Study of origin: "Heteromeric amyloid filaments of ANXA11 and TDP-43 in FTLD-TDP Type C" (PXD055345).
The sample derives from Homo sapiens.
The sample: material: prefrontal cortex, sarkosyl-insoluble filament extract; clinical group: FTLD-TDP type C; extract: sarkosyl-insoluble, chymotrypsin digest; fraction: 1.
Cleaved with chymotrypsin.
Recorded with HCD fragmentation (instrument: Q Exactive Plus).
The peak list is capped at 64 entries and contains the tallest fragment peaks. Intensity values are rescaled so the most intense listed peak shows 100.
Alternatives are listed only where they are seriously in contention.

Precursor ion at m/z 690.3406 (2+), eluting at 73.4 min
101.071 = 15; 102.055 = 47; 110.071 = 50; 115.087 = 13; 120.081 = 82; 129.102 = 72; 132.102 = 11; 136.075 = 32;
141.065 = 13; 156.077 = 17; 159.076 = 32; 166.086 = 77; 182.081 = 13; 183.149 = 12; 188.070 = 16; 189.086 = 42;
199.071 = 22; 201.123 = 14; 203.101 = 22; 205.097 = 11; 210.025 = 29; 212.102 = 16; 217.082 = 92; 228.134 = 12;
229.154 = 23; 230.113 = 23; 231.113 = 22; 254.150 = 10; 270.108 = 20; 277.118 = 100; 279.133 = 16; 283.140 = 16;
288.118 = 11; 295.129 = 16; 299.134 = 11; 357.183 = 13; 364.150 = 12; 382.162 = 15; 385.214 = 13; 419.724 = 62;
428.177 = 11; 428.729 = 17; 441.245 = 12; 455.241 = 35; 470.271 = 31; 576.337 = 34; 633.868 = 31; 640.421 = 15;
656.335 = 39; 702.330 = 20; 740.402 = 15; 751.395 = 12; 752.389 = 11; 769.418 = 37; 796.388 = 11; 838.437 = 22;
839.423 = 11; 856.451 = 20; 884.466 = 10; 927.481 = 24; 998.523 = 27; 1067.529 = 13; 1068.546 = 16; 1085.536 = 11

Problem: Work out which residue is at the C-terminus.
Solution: Phenylalanine, F.

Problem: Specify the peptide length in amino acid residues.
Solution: It has 14 residues.

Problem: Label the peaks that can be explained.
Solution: immonium E at 102.06; immonium F at 120.08; internal SA-H2O at 141.07; internal SA at 159.08; y1 at 166.09; internal SE-CO at 189.09; internal SE-H2O at 199.07; internal IS at 201.12; internal SAA-H2O at 212.10; internal SE at 217.08; internal GLG at 228.13; internal SAA at 230.11; internal ASE-H2O at 270.11; y2-H2O at 277.12; b3-NH3 at 283.14; internal ASE at 288.12; y2 at 295.13; y3-H2O at 364.15; y3 at 382.16; b8++ at 385.21; b9-H2O++ at 419.72; b9++ at 428.73; b10-H2O++ at 455.24; b5 at 470.27; b7 at 656.34; b8-NH3 at 752.39; b8 at 769.42; b9-H2O at 838.44; b9-NH3 at 839.42; b9 at 856.45; b10 at 927.48; b11 at 998.52

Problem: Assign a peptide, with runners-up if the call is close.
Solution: NGKGLGEISAASEF - almost certain